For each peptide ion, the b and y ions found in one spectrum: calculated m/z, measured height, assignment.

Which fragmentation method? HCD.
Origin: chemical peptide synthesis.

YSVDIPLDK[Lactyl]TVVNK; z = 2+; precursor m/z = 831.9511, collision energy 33
#1 m/z 1499.832 intensiteit 1 y_13
#2 m/z 1412.800 intensiteit 2 y_12
#3 m/z 1313.731 intensiteit 9 y_11
#4 m/z 1198.704 intensiteit 6 y_10
#5 m/z 1085.620 intensiteit 100 y_9
#6 m/z 988.567 intensiteit 5 y_8
#7 m/z 875.483 intensiteit 8 y_7
#8 m/z 760.456 intensiteit 7 y_6
#9 m/z 599.856 intensiteit 1 y_10++
#10 m/z 578.282 intensiteit 3 b_5
#11 m/z 560.340 intensiteit 7 y_5
#12 m/z 543.314 intensiteit 12 y_9++
#13 m/z 465.198 intensiteit 45 b_4
#14 m/z 459.293 intensiteit 5 y_4
#15 m/z 360.224 intensiteit 8 y_3
#16 m/z 350.171 intensiteit 2 b_3
#17 m/z 261.156 intensiteit 9 y_2
#18 m/z 251.103 intensiteit 24 b_2
#19 m/z 147.113 intensiteit 2 y_1

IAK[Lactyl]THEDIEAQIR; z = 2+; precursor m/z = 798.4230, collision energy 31
#1 m/z 1421.727 intensiteit 6 b_12
#2 m/z 1411.718 intensiteit 9 y_11
#3 m/z 1308.643 intensiteit 6 b_11
#4 m/z 1211.601 intensiteit 69 y_10
#5 m/z 1180.584 intensiteit 14 b_10
#6 m/z 1110.554 intensiteit 100 y_9
#7 m/z 1109.547 intensiteit 9 b_9
#8 m/z 980.505 intensiteit 11 b_8
#9 m/z 973.495 intensiteit 73 y_8
#10 m/z 867.421 intensiteit 31 b_7
#11 m/z 844.452 intensiteit 55 y_7
#12 m/z 752.394 intensiteit 10 b_6
#13 m/z 741.881 intensiteit 55 y_12++
#14 m/z 729.425 intensiteit 34 y_6
#15 m/z 706.362 intensiteit 97 y_11++
#16 m/z 623.351 intensiteit 15 b_5
#17 m/z 616.341 intensiteit 32 y_5
#18 m/z 606.304 intensiteit 28 y_10++
#19 m/z 555.781 intensiteit 60 y_9++
#20 m/z 555.277 intensiteit 5 b_9++
#21 m/z 487.299 intensiteit 31 y_4
#22 m/z 486.292 intensiteit 11 b_4
#23 m/z 416.262 intensiteit 11 y_3
#24 m/z 385.245 intensiteit 57 b_3
#25 m/z 365.216 intensiteit 6 y_6++
#26 m/z 288.203 intensiteit 12 y_2
#27 m/z 185.128 intensiteit 15 b_2
#28 m/z 175.119 intensiteit 52 y_1

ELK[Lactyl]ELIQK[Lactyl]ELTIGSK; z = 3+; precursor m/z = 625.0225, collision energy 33
#1 m/z 1188.683 intensiteit 2 y_10
#2 m/z 1126.635 intensiteit 2 b_8
#3 m/z 1075.599 intensiteit 27 y_9
#4 m/z 947.541 intensiteit 74 y_8
#5 m/z 926.519 intensiteit 8 b_7
#6 m/z 798.461 intensiteit 16 b_6
#7 m/z 747.425 intensiteit 100 y_7
#8 m/z 685.377 intensiteit 54 b_5
#9 m/z 618.382 intensiteit 72 y_6
#10 m/z 572.293 intensiteit 47 b_4
#11 m/z 563.821 intensiteit 2 b_8++
#12 m/z 538.303 intensiteit 6 y_9++
#13 m/z 505.298 intensiteit 59 y_5
#14 m/z 474.274 intensiteit 11 y_8++
#15 m/z 443.250 intensiteit 78 b_3
#16 m/z 404.250 intensiteit 38 y_4
#17 m/z 291.166 intensiteit 80 y_3
#18 m/z 243.134 intensiteit 14 b_2
#19 m/z 234.145 intensiteit 17 y_2
#20 m/z 147.113 intensiteit 18 y_1